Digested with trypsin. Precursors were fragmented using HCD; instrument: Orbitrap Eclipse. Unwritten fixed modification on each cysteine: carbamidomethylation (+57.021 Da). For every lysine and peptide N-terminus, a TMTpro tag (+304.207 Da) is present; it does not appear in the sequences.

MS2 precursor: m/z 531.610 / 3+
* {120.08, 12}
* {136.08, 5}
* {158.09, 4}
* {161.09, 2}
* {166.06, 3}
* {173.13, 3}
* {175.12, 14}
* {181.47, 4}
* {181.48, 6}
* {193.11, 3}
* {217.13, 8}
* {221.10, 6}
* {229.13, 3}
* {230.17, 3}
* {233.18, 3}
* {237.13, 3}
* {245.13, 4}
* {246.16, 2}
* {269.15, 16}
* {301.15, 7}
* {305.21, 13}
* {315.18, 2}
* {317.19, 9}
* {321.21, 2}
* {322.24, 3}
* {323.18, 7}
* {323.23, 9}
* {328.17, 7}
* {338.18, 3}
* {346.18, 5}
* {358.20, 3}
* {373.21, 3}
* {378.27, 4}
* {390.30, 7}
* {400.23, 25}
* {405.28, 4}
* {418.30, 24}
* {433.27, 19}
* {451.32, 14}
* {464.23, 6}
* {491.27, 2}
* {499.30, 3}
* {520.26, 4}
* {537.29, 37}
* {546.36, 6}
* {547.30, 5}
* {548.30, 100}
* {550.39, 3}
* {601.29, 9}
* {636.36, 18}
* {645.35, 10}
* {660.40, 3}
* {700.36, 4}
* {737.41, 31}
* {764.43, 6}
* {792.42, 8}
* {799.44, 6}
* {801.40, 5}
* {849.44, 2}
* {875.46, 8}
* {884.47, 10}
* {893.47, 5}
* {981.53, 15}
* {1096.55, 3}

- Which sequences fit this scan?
  QDPFTVHM[Oxidation]AAR (very high)

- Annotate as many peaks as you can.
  {"Imm-F": 120.08, "y1-NH3": 158.09, "y1": 175.12, "y2-NH3": 229.13, "y2": 246.16, "y5-CH4SO^2": 269.15, "y5^2": 301.15, "cleaved tag": 305.21, "y3": 317.19, "int. PFT-H2O": 328.17, "int. TVH": 338.18, "int. PFT": 346.18, "y4-CH4SO": 400.23, "a1": 405.28, "b1": 433.27, "y4": 464.23, "y5-CH4SO": 537.29, "b2": 548.30, "y5": 601.29, "y6-CH4SO": 636.36, "b3": 645.35, "y6": 700.36, "y7-CH4SO": 737.41, "a4": 764.43, "b4": 792.42, "y7": 801.40, "b5-H2O": 875.46, "y8-CH4SO": 884.47, "b5": 893.47, "y9-CH4SO": 981.53, "y10-CH4SO": 1096.55}